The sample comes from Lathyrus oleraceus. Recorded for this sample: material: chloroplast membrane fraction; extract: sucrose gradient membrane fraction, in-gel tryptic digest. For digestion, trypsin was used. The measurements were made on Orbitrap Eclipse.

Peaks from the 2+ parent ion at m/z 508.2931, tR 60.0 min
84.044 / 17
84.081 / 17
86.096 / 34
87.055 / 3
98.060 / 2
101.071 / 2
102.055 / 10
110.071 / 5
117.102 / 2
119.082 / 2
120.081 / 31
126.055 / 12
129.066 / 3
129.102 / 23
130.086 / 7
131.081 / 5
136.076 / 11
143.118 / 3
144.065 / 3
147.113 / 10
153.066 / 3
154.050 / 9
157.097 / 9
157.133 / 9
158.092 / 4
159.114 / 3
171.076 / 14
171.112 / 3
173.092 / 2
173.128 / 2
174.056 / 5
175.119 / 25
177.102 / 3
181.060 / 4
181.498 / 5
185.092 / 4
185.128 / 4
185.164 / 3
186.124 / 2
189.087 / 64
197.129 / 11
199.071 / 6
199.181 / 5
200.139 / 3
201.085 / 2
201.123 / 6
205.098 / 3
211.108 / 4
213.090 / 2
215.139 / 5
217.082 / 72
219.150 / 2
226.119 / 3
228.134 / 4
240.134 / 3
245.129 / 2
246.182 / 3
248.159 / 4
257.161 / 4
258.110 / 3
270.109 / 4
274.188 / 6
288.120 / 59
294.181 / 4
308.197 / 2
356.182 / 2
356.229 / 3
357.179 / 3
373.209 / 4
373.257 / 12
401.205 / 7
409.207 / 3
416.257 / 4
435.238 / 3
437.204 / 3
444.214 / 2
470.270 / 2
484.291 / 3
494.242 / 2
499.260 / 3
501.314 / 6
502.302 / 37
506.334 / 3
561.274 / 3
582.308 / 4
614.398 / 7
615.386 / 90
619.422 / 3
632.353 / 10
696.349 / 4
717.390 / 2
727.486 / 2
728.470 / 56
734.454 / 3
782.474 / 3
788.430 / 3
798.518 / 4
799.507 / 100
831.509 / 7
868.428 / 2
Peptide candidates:
* SEALLQ(+0.98)VVR: near certain, 99%
PTMs: deamidation on Q6
Chemical formula: C44H78N12O15
Calculated mass: 1014.5710 Da
Backbone bonds with an ion: 7 of 8
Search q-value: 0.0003
Taxon: Pisum sativum
Order taken from the database: S1-E2
Peaks accounted for: 84.044 = immonium E-H2O | 86.096 = immonium L/I | 102.055 = immonium E | 157.133 = int AL-CO | 158.092 = y1-NH3 | 175.119 = y1 | 185.128 = int AL | 189.087 = a2 | 199.071 = b2-H2O | 217.082 = b2 | 257.161 = y2-NH3 | 270.109 = b3-H2O | 274.188 = y2 | 288.120 = b3 | 308.197 = y5²⁺ | 356.229 = y3-NH3 | 373.209 = a4 | 373.257 = y3 | 401.205 = b4 | 484.291 = y4-H2O | 502.302 = y4 | 615.386 = y5 | 728.470 = y6 | 782.474 = y7-NH3 | 799.507 = y7